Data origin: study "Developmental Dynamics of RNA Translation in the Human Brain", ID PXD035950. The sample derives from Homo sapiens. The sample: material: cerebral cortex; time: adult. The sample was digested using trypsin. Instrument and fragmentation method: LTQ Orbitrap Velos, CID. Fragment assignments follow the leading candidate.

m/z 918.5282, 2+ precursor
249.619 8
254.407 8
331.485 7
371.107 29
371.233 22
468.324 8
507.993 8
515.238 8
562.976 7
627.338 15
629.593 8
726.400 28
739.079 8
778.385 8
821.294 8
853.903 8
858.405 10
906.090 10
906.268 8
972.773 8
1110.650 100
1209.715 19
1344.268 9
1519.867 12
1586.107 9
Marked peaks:
- b6, 627.34
- b7, 726.40
- y11, 1110.65
- y12, 1209.72
Best hit: DVVEIAVPENLVGAILGK
Match confidence: 60%
Observed mass: 1835.042 Da